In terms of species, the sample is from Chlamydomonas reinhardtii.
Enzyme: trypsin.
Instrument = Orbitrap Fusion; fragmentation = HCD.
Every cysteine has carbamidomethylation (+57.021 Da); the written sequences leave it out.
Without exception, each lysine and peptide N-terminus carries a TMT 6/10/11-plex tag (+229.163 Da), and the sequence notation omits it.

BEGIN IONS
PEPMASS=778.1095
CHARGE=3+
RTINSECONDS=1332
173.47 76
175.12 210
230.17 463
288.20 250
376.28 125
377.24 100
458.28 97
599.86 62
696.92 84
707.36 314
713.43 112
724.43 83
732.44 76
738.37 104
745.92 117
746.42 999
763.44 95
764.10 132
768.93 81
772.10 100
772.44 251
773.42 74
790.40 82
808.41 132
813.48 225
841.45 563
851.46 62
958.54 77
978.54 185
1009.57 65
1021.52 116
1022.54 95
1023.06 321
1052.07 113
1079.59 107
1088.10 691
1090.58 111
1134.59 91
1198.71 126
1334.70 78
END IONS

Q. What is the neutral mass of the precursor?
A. Computed: 2331.307 Da. Method: (m/z − 1.00728) × 3.

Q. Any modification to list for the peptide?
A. The answer is no.

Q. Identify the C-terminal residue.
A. Arginine, symbol R.

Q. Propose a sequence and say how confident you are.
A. FSAGDTVNIKPQQAELR
Reliability: 99%

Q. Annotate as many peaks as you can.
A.
175.12 → y1
230.17 → whole tag
288.20 → y2
377.24 → b1
599.86 → y8^2+
707.36 → b5
713.43 → y10^2+
746.42 → b10^2+
772.10 → precursor-H2O^3+
772.44 → precursor-NH3^3+
790.40 → b6-H2O
808.41 → b6
813.48 → y12^2+
841.45 → y7
958.54 → b14^2+
978.54 → y16^2+
1021.52 → b8
1023.06 → b15^2+
1079.59 → b16^2+
1134.59 → b9
1198.71 → y8

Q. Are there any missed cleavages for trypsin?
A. No, none.

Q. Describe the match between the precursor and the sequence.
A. The theoretical value, m/z 778.1057, yields a relative error of +4.9 ppm.

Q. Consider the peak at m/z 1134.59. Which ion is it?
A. m/z 1134.59 is due to b9, that is, the first 9 residues (FSAGDTVNI), charge 1+.